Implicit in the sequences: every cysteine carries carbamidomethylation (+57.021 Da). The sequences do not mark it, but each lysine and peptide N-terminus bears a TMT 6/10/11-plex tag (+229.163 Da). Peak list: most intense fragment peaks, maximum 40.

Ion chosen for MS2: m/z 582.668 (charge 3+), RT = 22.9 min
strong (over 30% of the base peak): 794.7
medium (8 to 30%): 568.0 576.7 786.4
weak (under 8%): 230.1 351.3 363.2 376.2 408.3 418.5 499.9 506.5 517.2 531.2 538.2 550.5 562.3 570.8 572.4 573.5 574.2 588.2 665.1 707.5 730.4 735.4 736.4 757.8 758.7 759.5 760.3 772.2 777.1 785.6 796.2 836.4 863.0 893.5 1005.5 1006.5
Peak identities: 531.2 [b(3)]; 572.4 [y(3)-NH3]; 576.7 [precursor-H2O+++]; 588.2 [b(4)]; 665.1 [y(10)++]; 730.4 [y(11)++]; 757.8 [b(10)++]; 786.4 [b(11)++]; 893.5 [b(7)]
Top hit: GMLGFTGTYKGR (confidence 99%)
PTMs: only the fixed ones
Formula: C73[13C]8H130N18[15N]2O20S
Calculated monoisotopic mass: 1744.9700 Da
Matched intensity: 19%
Bond coverage: 7 of 11
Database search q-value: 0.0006
Protein: Purine nucleoside phosphorylase DeoD-type (deoD, P0ABP9)
Order taken from the database: F5-G7, T8-K10

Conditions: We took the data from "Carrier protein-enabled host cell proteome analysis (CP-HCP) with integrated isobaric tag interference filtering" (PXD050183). Organism of origin: Escherichia coli. Sample details: strain: DH5-alpha; material: cell lysate digest; medium: LB broth. Enzymatic digestion was performed using trypsin. Mass spectrometer: Orbitrap Fusion. Fragmentation method: CID. Expect fragment mass errors of up to 0.5 m/z.